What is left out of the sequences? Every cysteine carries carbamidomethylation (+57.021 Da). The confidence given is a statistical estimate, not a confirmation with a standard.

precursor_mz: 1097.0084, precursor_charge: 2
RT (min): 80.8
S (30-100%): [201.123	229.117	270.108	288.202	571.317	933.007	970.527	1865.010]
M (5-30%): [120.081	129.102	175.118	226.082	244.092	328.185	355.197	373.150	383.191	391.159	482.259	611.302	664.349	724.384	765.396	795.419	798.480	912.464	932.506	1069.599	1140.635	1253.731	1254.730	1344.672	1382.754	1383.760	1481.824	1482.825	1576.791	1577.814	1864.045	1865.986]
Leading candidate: ENFVETEGEFVFTTSLDTK [highly likely, 90%]
Calculated mass: 2192.0161 Da
Mass error: -6.3 ppm
Cleavages seen: 6 of 18
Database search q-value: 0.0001
From protein: DNA ligase 1 (Lig1, P37913)
Protein's organism: Mus musculus
Precursor neutral mass: 2192.002 Da
Residues whose order the peaks leave open: E1-N2, V4-E7, G8-V11, T14-K19
What each peak is:
ion	m/z
y6	664.349
y7	765.396
y8	912.464
y12	1344.672
b2	244.092
b3	391.159
y1-H2O	129.102
b2-H2O	226.082
b3-H2O	373.150
imm F	120.081
Further peaks fit a co-eluting peptide: DIVPGDIVEIAVGDKVPADIR (2+), giving y1 175.118, b2 229.117, y2 288.202, b3 328.185, b5 482.259, y5 571.317, y7 798.480, y9 970.527, y10 1069.599, y11 1140.635, y13 1382.754, y14 1481.824

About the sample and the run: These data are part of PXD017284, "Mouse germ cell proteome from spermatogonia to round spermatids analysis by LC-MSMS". In terms of species, the sample is from Mus musculus. For digestion, trypsin was used. Spectra from Q Exactive HF, fragmentation method HCD.